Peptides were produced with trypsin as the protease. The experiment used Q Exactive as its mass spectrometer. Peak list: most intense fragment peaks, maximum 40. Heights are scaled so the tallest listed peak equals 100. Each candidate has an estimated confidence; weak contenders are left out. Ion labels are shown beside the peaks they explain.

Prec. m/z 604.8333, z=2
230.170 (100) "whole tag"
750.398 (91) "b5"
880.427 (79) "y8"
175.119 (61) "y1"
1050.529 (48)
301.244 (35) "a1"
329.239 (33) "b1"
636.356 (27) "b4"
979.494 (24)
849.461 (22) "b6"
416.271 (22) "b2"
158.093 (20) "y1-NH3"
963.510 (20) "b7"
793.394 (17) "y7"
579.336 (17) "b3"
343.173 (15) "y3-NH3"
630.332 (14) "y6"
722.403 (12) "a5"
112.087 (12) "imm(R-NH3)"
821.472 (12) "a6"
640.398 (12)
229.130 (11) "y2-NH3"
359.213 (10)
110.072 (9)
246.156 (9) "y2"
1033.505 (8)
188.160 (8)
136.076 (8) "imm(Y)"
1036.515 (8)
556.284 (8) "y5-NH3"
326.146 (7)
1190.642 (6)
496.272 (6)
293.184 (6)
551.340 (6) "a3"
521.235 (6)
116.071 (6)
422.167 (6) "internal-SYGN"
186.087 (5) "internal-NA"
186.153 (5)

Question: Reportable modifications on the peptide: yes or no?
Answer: Yes, namely a TMT 6/10/11-plex tag on the N-terminus.

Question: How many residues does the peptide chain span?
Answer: 9 residues long.

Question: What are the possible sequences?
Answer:
* [+229.1629]-VSYGNVNAR (prob. 99%)

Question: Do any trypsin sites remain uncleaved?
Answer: No.

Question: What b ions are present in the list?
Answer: b1, b2, b3, b4, b5, b6 and b7.

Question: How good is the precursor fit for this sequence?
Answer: The theoretical value, m/z 604.8329, yields a relative error of +0.7 ppm.

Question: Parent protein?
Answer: DNA mismatch repair protein MutS (mutS, P0C1S1), residues 340 to 348; the same sequence is also encoded elsewhere (other genes: 4).